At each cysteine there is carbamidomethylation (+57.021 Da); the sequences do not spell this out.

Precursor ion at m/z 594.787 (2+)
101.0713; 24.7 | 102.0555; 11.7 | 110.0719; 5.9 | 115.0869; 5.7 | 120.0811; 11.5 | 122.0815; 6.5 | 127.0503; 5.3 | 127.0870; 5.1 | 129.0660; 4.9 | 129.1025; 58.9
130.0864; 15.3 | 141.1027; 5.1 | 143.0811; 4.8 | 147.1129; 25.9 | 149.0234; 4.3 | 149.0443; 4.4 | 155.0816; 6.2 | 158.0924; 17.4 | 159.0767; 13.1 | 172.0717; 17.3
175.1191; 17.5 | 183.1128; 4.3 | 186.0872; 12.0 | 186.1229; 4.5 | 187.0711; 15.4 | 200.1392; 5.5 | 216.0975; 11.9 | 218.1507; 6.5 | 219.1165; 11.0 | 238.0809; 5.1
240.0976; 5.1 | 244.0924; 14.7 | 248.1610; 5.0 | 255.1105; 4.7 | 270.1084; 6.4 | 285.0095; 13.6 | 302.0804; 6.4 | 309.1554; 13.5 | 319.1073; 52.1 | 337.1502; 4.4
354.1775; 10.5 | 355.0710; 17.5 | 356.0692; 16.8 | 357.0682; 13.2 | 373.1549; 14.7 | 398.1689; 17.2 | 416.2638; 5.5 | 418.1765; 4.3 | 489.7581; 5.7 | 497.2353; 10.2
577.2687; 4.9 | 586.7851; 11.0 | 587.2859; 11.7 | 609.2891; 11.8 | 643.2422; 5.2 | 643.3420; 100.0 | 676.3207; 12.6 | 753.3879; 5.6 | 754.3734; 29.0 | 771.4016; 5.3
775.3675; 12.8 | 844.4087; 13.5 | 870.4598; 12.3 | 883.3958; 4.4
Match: GNM[+15.9949]VQPGDQVK
Match confidence: 99%
Lower-ranked matches: nothing close
Mods: oxidation on M3; Explained intensity: 47%; Backbone bonds with an ion: 5 of 10; Observed mass: 1187.559 Da
Annotation: y(1) (147.1129), y(6) (643.3420), y(7) (771.4016), b(2) (172.0717), b(3) (319.1073), b(4) (418.1765), y(1)-H2O (129.1025), y(1)-NH3 (130.0864), y(7)-H2O (753.3879), y(7)-NH3 (754.3734), b(3)-CH4SO (255.1105), b(3)-NH3 (302.0804), b(4)-CH4SO (354.1775), int(PGD) (270.1084), int(QPGD) (398.1689), int(PGDQV) (497.2353), imm. Q (101.0713)

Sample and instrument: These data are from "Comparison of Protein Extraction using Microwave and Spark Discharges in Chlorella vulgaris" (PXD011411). The specimen is from Chlorella vulgaris. The study compares protein extraction from the green alga Chlorella vulgaris by classical microwave treatment and by a self-developed spark discharge (plasma), and looks at protein modifications to judge which method is gentler. Proteins were recovered from the supernatant and the pellet, processed either directly after treatment or after 2 h incubation on ice. The sample: material: whole cells; treatment: spark discharge; extract: pellet; time: directly processed. The peptides come from proteins digested with trypsin. Instrument: Q Exactive; fragmentation: HCD.